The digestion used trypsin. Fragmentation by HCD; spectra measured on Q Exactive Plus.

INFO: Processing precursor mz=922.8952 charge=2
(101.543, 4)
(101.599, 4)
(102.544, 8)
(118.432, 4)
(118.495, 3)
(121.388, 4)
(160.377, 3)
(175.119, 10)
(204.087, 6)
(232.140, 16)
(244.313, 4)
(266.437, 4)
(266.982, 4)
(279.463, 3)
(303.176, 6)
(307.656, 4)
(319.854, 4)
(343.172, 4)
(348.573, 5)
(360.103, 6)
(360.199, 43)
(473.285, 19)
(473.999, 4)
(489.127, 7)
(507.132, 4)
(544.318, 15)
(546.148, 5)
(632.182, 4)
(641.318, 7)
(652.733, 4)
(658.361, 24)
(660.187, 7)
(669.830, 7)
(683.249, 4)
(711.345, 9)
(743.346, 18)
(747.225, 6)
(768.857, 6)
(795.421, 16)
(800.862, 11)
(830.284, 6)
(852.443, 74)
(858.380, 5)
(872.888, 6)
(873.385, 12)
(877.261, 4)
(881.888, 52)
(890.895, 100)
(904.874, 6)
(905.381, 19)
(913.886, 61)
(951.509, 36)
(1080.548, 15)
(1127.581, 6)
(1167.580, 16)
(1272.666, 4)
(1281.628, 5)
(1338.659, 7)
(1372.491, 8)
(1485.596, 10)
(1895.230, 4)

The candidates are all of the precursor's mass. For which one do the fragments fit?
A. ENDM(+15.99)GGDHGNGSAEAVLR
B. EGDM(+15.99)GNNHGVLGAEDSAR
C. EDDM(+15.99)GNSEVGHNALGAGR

The peptide is EDDM(+15.99)GNSEVGHNALGAGR (C). Matches among the b and y ions: 2 for A, 2 for B and 23 for C.

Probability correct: 99%
Peak annotations: {"175.119": "y1", "232.140": "y2", "303.176": "y3", "343.172": "y4-NH3", "360.103": "b3", "360.199": "y4", "473.285": "y5", "489.127": "b4-H2O", "507.132": "b4", "544.318": "y6", "546.148": "b5-H2O", "641.318": "y13(2+)", "658.361": "y7", "660.187": "b6-H2O", "669.830": "y14(2+)", "711.345": "y15-CH4SO(2+)", "743.346": "y15(2+)", "747.225": "b7-H2O", "768.857": "y16-CH4SO(2+)", "795.421": "y8", "800.862": "y16(2+)", "830.284": "b8-CH4SO", "852.443": "y9", "858.380": "y17(2+)", "877.261": "b8-NH3", "890.895": "prec-CH4SO(2+)", "913.886": "prec-H2O(2+)", "951.509": "y10", "1080.548": "y11", "1167.580": "y12", "1281.628": "y13", "1338.659": "y14", "1372.491": "b13", "1485.596": "b14"}